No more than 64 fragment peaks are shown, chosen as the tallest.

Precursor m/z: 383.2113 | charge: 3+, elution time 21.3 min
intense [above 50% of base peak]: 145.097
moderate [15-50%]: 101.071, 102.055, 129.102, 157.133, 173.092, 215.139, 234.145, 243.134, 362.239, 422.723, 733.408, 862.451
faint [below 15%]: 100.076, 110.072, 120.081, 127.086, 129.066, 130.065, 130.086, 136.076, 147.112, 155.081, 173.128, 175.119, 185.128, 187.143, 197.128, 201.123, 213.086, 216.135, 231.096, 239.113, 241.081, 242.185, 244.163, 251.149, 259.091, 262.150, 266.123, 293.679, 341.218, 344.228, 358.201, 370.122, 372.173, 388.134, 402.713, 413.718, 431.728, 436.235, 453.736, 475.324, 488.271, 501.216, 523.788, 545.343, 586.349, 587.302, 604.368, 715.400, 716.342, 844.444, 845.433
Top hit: TALEEEIKSK (prob. 70%); TALQ[+0.9840]EEIKSK (prob. 20%)
Neutral mass: 1146.612 Da
Assigned peaks (top candidate): imm E (102.06); y1-H2O (129.10); y1-NH3 (130.09); a2 (145.10); y1 (147.11); b2-H2O (155.08); int. AL-CO (157.13); b2 (173.09); int. AL (185.13); int. LE-CO (215.14); y2-H2O (216.14); int. EE-CO (231.10); y2 (234.15); int. EE-H2O (241.08); int. IK (242.19); int. LE (243.13); int. EE (259.09); y5-H2O^2+ (293.68); y3-H2O (344.23); y6-H2O^2+ (358.20); y3 (362.24); int. EEE-H2O (370.12); int. LEE (372.17); int. EEE (388.13); y7-H2O^2+ (422.72); y7^2+ (431.73); y4 (475.32); y8^2+ (488.27); int. LEEE (501.22); y9^2+ (523.79); y5-H2O (586.35); y5 (604.37); y6-H2O (715.40); y6 (733.41); y7-H2O (844.44); y7 (862.45)

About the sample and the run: The sample originates from Homo sapiens. Conditions of this sample: material: ejaculated spermatozoa. Proteolytic enzyme: trypsin. Fragmentation technique: HCD.